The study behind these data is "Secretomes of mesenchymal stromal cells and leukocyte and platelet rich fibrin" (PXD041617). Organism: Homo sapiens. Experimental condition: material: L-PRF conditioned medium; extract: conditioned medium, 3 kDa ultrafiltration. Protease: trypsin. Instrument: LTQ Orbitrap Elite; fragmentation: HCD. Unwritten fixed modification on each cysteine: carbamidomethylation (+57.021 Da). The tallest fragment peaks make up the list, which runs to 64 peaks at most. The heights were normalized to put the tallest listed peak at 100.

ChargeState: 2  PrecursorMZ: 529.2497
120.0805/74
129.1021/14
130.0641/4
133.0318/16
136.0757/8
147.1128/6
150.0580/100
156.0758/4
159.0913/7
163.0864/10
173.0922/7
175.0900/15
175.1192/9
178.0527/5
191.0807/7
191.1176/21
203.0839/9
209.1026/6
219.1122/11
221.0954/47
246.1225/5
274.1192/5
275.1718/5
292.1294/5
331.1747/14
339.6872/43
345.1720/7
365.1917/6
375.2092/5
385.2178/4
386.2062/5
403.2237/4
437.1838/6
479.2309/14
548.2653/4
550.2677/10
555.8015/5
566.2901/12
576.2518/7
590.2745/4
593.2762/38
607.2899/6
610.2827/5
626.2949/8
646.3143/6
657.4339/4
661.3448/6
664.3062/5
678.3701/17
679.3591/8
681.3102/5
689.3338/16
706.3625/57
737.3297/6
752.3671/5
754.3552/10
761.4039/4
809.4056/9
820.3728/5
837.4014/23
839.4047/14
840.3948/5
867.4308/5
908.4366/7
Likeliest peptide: GVAHNNLMAM
Est. probability: 99%
Modified residues: none
Explained intensity: 46%
Cleavages seen: 6 of 9
Observed mass: 1056.485 Da
Specificity: one end was not made by the enzyme
Residues whose order the peaks leave open: G1-H4
Assignments:
120.0805/74 = unassigned
129.1021/14 = a2
130.0641/4 = unassigned
133.0318/16 = unassigned
136.0757/8 = unassigned
147.1128/6 = unassigned
150.0580/100 = y1
156.0758/4 = unassigned
159.0913/7 = unassigned
163.0864/10 = unassigned
173.0922/7 = unassigned
175.0900/15 = unassigned
175.1192/9 = unassigned
178.0527/5 = unassigned
191.0807/7 = unassigned
191.1176/21 = unassigned
203.0839/9 = y2-H2O
209.1026/6 = internal-AH
219.1122/11 = unassigned
221.0954/47 = y2
246.1225/5 = unassigned
274.1192/5 = unassigned
275.1718/5 = unassigned
292.1294/5 = unassigned
331.1747/14 = unassigned
339.6872/43 = unassigned
345.1720/7 = b7-NH3++
365.1917/6 = b4
375.2092/5 = unassigned
385.2178/4 = unassigned
386.2062/5 = unassigned
403.2237/4 = unassigned
437.1838/6 = unassigned
479.2309/14 = b5
548.2653/4 = unassigned
550.2677/10 = unassigned
555.8015/5 = unassigned
566.2901/12 = unassigned
576.2518/7 = b6-NH3
590.2745/4 = unassigned
593.2762/38 = b6
607.2899/6 = unassigned
610.2827/5 = unassigned
626.2949/8 = unassigned
646.3143/6 = unassigned
657.4339/4 = unassigned
661.3448/6 = unassigned
664.3062/5 = unassigned
678.3701/17 = a7
679.3591/8 = unassigned
681.3102/5 = unassigned
689.3338/16 = b7-NH3
706.3625/57 = b7
737.3297/6 = unassigned
752.3671/5 = unassigned
754.3552/10 = unassigned
761.4039/4 = unassigned
809.4056/9 = a8
820.3728/5 = b8-NH3
837.4014/23 = b8
839.4047/14 = unassigned
840.3948/5 = unassigned
867.4308/5 = unassigned
908.4366/7 = b9